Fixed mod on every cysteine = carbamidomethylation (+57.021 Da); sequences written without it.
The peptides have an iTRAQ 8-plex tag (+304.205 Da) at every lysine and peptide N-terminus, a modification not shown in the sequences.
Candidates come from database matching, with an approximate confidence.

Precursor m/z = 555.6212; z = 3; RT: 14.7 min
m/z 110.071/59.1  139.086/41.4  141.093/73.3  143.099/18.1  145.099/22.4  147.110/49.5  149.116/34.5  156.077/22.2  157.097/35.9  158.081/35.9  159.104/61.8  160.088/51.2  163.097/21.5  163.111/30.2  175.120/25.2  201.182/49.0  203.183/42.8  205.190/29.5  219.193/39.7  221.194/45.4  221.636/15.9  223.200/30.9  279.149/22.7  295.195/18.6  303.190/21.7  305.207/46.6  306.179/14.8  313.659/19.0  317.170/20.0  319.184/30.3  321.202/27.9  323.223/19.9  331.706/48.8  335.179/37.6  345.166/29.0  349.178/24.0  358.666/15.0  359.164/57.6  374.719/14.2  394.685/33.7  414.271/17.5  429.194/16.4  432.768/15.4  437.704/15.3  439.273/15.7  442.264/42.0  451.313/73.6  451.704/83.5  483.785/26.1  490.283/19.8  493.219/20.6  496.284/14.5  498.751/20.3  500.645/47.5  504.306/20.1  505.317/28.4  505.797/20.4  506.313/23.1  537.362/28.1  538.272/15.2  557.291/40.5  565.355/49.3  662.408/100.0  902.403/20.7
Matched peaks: 451.313 y1, 565.355 y2, 662.408 y3, 331.706 y3^2, 442.264 b1, 221.636 b1^2, 557.291 b2, 279.149 b2^2, 359.164 b3^2, 394.685 b4^2, 902.403 b5, 451.704 b5^2, 493.219 b6-18^2, 414.271 a1, 110.071 immonium H, 305.207 cleaved tag
Peptide matches:
- HN[Deamidated]CANTPNK (99%)
Mods: deamidation on N2
Precursor mass error: -8.6 ppm
Matched intensity: 35%
Protein match: Uncharacterized protein (C7M84_022409, A0A3R7QN51)
Protein positions: 137-145
Precursor neutral mass: 1663.842 Da

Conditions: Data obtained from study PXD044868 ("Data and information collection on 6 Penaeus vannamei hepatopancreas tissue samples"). The sample comes from Penaeus vannamei. Digestion protease: trypsin. Acquisition was done on Q Exactive HF.